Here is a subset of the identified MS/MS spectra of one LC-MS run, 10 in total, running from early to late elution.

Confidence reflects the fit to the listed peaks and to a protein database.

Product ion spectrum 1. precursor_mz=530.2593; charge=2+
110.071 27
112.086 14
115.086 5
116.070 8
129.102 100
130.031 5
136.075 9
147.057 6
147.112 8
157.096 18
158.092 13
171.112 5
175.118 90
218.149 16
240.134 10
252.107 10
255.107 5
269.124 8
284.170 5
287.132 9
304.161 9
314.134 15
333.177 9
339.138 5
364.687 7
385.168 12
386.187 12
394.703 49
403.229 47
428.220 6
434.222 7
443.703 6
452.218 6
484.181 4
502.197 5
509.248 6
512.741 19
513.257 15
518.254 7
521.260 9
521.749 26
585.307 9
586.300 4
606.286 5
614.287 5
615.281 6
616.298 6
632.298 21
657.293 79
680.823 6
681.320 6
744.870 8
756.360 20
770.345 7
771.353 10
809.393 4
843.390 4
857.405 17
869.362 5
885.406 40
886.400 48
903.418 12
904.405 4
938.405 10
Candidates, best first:
* GVDRNDVER (99%)
Mods: none
Calculated monoisotopic mass: 1058.5105 Da
Bond coverage: 7 of 8
Order not fixed by the main ion series: G1-V2
Ion assignments:
112.086 immonium R-NH3
129.102 a2+
157.096 b2+
158.092 y1-NH3+
175.118 y1+
287.132 y2-NH3+
304.161 y2+
386.187 y6-NH3++
394.703 y6++
403.229 y3+
428.220 b4+
443.703 y7-NH3++
452.218 y7++
518.254 y4+
521.260 p-H2O++
521.749 p-NH3++
614.287 y5-H2O+
632.298 y5+
657.293 b6+
756.360 b7+
857.405 a8+
885.406 b8+
886.400 y7-NH3+
903.418 y7+

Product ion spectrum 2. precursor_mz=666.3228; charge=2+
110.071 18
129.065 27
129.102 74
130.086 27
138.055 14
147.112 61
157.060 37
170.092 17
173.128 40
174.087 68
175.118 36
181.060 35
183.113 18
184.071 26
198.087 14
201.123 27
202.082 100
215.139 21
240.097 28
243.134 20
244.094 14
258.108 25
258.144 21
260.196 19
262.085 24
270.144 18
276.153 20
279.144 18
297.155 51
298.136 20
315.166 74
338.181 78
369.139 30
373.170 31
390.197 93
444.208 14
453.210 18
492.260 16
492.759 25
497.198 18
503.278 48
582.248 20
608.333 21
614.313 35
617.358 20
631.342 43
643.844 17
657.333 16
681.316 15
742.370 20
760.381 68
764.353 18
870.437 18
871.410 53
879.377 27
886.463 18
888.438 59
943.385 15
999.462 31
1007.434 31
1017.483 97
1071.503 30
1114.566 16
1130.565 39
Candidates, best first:
* NSLEQEQINEK (99%)
Mods: none
Calculated monoisotopic mass: 1330.6365 Da
Bond coverage: 9 of 10
Order not fixed by the main ion series: N1-S2
Ion assignments:
129.102 y1-H2O+
130.086 y1-NH3+
147.112 y1+
173.128 internal SL-CO
174.087 a2+
183.113 internal SL-H2O
184.071 b2-H2O+
201.123 internal SL
202.082 b2+
215.139 internal LE-CO
240.097 internal EQ-H2O
243.134 internal LE
244.094 internal NE
258.108 internal EQ
258.144 y2-H2O+
276.153 y2+
297.155 b3-H2O+
298.136 b3-NH3+
315.166 b3+
373.170 y3-NH3+
390.197 y3+
444.208 b4+
503.278 y4+
614.313 y5-NH3+
631.342 y5+
742.370 y6-H2O+
760.381 y6+
870.437 y7-H2O+
871.410 y7-NH3+
888.438 y7+
999.462 y8-H2O+
1017.483 y8+
1130.565 y9+

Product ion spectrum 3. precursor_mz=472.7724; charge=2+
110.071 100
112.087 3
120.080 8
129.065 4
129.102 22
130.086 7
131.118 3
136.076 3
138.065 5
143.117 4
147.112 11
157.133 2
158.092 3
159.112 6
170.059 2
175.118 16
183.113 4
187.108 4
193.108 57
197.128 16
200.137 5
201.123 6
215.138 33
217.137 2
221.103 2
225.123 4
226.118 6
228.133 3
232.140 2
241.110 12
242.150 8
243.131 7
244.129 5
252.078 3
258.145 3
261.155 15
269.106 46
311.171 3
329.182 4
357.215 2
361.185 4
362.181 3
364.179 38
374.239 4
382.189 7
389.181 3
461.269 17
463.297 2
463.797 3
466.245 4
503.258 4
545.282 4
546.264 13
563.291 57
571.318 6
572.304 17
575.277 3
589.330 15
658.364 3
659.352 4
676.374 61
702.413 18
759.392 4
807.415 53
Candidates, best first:
* EIIQSLNK (99%)
Mods: none
Calculated monoisotopic mass: 943.5338 Da
Bond coverage: 6 of 7
Order not fixed by the main ion series: E1-I2
Ion assignments:
129.102 y1-H2O+
130.086 y1-NH3+
147.112 y1+
215.138 a2+
225.123 b2-H2O+
243.131 b2+
244.129 y2-NH3+
261.155 y2+
311.171 internal IQS-H2O
329.182 internal IQS
357.215 y3-NH3+
374.239 y3+
461.269 y4+
572.304 y5-NH3+
589.330 y5+
702.413 y6+
Another precursor seems to contribute: HMLPSGFR (2+, m/z 472.74): y1+ 175.118, b2+ 269.106, b3+ 382.189, y5+ 563.291, y6+ 676.374, y7+ 807.415

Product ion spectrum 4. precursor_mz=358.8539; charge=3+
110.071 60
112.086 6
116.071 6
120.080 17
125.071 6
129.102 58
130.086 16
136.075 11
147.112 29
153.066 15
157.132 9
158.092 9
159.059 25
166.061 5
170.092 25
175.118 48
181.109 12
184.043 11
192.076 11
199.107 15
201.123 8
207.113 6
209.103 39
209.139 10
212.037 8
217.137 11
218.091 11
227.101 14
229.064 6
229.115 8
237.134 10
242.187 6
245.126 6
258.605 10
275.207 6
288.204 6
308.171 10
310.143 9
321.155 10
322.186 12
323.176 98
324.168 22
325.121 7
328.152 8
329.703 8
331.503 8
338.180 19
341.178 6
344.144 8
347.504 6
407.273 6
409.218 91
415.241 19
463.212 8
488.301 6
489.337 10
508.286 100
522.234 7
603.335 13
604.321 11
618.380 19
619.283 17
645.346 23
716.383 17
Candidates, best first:
* NMLAHVAYR (99%)
Mods: none
Calculated monoisotopic mass: 1073.5440 Da
Bond coverage: 7 of 8
Order not fixed by the main ion series: N1-M2
Ion assignments:
110.071 immonium H
112.086 immonium R-NH3
136.075 immonium Y
158.092 y1-NH3+
175.118 y1+
181.109 internal AH-CO
209.103 internal AH
209.139 internal HV-CO
229.064 b2-NH3+
237.134 internal HV
308.171 internal AHV
321.155 y2-NH3+
322.186 internal LAH
323.176 y5++
338.180 y2+
409.218 y3+
415.241 y7++
508.286 y4+
645.346 y5+
716.383 y6+

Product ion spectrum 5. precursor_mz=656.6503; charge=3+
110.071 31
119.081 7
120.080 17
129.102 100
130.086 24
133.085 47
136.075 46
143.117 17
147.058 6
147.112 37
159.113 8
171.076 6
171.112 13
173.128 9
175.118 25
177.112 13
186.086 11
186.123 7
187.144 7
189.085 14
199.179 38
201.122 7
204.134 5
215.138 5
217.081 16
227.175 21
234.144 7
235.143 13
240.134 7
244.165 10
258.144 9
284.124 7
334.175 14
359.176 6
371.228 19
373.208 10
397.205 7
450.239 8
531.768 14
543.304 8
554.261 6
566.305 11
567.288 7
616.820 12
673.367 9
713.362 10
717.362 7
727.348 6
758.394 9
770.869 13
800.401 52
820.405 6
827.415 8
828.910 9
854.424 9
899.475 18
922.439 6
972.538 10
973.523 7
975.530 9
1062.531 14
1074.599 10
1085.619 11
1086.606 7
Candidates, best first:
* ANELSELDLEHKNDQGR (90%)
Mods: none
Calculated monoisotopic mass: 1966.9344 Da
Bond coverage: 7 of 16
Order not fixed by the main ion series: A1-N2, E6-E10, K12-G16
Ion assignments:
110.071 immonium H
175.118 y1+
186.086 b2+
717.362 y6+
727.348 y12++
770.869 y13++
827.415 y14++
854.424 y7+

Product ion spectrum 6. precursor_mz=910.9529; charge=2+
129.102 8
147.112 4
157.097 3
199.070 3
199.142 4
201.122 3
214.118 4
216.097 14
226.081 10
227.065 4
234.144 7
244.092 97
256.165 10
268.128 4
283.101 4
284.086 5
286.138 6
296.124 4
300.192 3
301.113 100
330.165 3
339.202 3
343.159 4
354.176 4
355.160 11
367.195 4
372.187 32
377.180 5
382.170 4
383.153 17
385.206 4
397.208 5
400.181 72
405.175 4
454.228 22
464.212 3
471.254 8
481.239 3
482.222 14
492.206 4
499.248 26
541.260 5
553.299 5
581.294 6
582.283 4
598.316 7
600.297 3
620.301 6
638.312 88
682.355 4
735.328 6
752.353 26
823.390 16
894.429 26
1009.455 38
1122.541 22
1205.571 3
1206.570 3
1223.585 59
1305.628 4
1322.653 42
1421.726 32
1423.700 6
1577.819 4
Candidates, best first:
* NEGVVVTIDAANPSGYSK (99%)
Mods: none
Calculated monoisotopic mass: 1819.8952 Da
Bond coverage: 16 of 17
Order not fixed by the main ion series: N1-E2
Ion assignments:
129.102 y1-H2O+
147.112 y1+
157.097 internal GV
199.142 internal VV
201.122 internal VT
216.097 a2+
226.081 b2-H2O+
227.065 b2-NH3+
234.144 y2+
244.092 b2+
256.165 internal GVV
268.128 internal EGV-H2O
283.101 b3-H2O+
284.086 b3-NH3+
286.138 internal EGV
300.192 internal VVT
301.113 b3+
330.165 internal TID
354.176 internal AANP
372.187 a4+
382.170 b4-H2O+
383.153 b4-NH3+
385.206 internal EGVV
397.208 y3+
400.181 b4+
405.175 internal PSGY
454.228 y4+
471.254 a5+
481.239 b5-H2O+
482.222 b5-NH3+
492.206 internal PSGYS
499.248 b5+
541.260 y5+
581.294 b6-NH3+
598.316 b6+
620.301 y6-H2O+
638.312 y6+
735.328 y7-NH3+
752.353 y7+
823.390 y8+
894.429 y9+
1009.455 y10+
1122.541 y11+
1205.571 y12-H2O+
1206.570 y12-H2O+ iso1
1223.585 y12+
1305.628 y13-NH3+
1322.653 y13+
1421.726 y14+
1577.819 y16+

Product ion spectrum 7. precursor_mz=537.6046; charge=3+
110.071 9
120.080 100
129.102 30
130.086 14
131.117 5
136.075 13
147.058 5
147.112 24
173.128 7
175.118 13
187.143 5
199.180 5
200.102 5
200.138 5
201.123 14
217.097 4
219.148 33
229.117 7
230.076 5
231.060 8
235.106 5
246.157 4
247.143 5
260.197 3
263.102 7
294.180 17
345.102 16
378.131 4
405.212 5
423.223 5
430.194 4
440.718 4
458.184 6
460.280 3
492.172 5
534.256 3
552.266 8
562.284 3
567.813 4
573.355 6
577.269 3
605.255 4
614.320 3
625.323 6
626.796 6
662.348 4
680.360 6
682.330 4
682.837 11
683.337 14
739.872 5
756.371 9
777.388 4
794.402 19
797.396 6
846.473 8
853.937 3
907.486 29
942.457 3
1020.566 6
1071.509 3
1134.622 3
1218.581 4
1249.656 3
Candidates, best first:
* VFDDNLLNKEEFK (99%)
Mods: none
Calculated monoisotopic mass: 1609.7988 Da
Bond coverage: 12 of 12
Order not fixed by the main ion series: none
Ion assignments:
120.080 immonium F
129.102 y1-H2O+
130.086 y1-NH3+
147.112 y1+
219.148 a2+
230.076 internal DN
231.060 internal DD
235.106 internal FD-CO
247.143 b2+
263.102 internal FD
294.180 y2+
345.102 internal DDN
378.131 internal FDD
405.212 y3-H2O+
423.223 y3+
458.184 internal DDNL
492.172 internal FDDN
534.256 y4-H2O+
552.266 y4+
567.813 y9++
625.323 y10++
662.348 y5-H2O+
680.360 y5+
682.837 y11++
683.337 y11++ iso1
756.371 y12++
794.402 y6+
907.486 y7+
1020.566 y8+
1134.622 y9+

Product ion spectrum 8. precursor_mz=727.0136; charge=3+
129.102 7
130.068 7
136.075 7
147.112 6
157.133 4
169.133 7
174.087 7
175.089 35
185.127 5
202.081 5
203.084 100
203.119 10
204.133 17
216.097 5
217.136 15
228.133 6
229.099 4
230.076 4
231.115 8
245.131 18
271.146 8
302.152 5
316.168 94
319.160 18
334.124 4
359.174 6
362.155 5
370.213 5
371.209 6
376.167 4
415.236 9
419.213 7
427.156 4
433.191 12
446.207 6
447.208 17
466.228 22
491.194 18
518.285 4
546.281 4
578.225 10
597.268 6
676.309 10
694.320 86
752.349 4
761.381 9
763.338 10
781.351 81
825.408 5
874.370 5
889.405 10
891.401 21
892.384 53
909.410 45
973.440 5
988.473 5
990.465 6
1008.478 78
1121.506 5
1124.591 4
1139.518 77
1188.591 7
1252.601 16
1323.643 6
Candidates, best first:
* NSQDNVAYVSLVHEIDM[Oxidation]TK (90%)
Mods: oxidation on M17
Calculated monoisotopic mass: 2178.0263 Da
Bond coverage: 8 of 18
Order not fixed by the main ion series: N1-S2, Q3-V6, A7-Y8, S10-L11, E14-T18
Ion assignments:
129.102 y1-H2O+
136.075 immonium Y
147.112 y1+
174.087 a2+
202.081 b2+
427.156 b4-H2O+
752.349 y6+
761.381 y13++
825.408 y7-CH4SO+
874.370 b8-H2O+
889.405 y7+
892.384 b8+
973.440 b9-H2O+
988.473 y8+
1124.591 y10-CH4SO+
1188.591 y10+
Another precursor seems to contribute: MAIMVQSPMFDGK (2+, m/z 727.84): b2+ 203.084, y2+ 204.133, b3+ 316.168, y3+ 319.160, b4+ 447.208, y4+ 466.228, y5+ 597.268, y6+ 694.320, y7+ 781.351, y8+ 909.410, y9+ 1008.478, y10+ 1139.518, y11+ 1252.601, y12+ 1323.643

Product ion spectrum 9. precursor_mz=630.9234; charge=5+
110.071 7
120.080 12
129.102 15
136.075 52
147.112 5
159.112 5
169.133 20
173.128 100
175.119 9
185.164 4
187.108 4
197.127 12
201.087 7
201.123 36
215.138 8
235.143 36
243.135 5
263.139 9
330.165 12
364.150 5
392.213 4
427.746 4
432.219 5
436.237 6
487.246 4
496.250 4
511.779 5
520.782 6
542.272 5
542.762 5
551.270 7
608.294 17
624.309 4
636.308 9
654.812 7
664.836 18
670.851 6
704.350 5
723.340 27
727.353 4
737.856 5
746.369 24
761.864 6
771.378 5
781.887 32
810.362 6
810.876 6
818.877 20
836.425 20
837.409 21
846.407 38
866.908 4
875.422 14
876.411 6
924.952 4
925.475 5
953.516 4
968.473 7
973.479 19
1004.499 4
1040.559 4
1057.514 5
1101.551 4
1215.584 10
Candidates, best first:
* YVPVLTKEDVASVINDVNHTNYKDTSTK (90%)
Mods: none
Calculated monoisotopic mass: 3149.5881 Da
Bond coverage: 12 of 27
Order not fixed by the main ion series: Y1-V2, P3-A11, N18-H19, T20-K23, T25-T27
Ion assignments:
110.071 immonium H
129.102 y1-H2O+
136.075 immonium Y
147.112 y1+
235.143 a2+
263.139 b2+
436.237 y4+
551.270 y5+
654.812 y11++
704.350 y12++
761.864 y13++
810.362 y14-NH3++
818.877 y14++
866.908 y15-NH3++
875.422 y15++
924.952 y16++
968.473 y17++
1057.514 y9+
Another precursor seems to contribute: SLEAYLNQHLSGFGAER (3+, m/z 631.31): y1+ 175.119, b2+ 201.123, b3+ 330.165, y4+ 432.219, y6+ 636.308, y7+ 723.340, y8+ 836.425, y9+ 973.479, y11+ 1215.584

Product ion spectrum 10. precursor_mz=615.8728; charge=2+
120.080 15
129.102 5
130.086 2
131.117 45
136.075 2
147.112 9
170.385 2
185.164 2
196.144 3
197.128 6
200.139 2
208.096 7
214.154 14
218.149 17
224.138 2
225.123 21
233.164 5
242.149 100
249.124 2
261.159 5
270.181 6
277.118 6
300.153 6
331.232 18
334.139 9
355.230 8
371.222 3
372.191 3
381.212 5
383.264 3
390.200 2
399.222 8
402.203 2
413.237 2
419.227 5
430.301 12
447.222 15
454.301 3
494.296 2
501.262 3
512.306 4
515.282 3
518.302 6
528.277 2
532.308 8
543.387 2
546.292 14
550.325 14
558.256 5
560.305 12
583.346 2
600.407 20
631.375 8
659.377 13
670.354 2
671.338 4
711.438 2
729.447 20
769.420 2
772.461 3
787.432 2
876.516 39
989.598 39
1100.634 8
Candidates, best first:
* IQIFEGLVIAK (99%)
Mods: none
Calculated monoisotopic mass: 1229.7384 Da
Bond coverage: 9 of 10
Order not fixed by the main ion series: I1-Q2
Ion assignments:
120.080 immonium F
129.102 y1-H2O+
130.086 y1-NH3+
147.112 y1+
200.139 y2-H2O+
214.154 a2+
218.149 y2+
224.138 b2-H2O+
225.123 b2-NH3+
233.164 internal IF-CO
242.149 b2+
249.124 internal FE-CO
261.159 internal IF
270.181 internal GLV
277.118 internal FE
300.153 internal EGL
331.232 y3+
334.139 internal FEG
355.230 b3+
372.191 internal IFE-H2O
383.264 internal GLVI
390.200 internal IFE
399.222 internal EGLV
430.301 y4+
447.222 internal IFEG
543.387 y5+
550.325 y10-H2O++
600.407 y6+
670.354 b6-H2O+
671.338 b6-NH3+
711.438 y7-H2O+
729.447 y7+
876.516 y8+
989.598 y9+
1100.634 y10-NH3+

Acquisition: Proteins were proteolysed with trypsin. Precursors were fragmented using HCD; instrument: Orbitrap Exploris 480.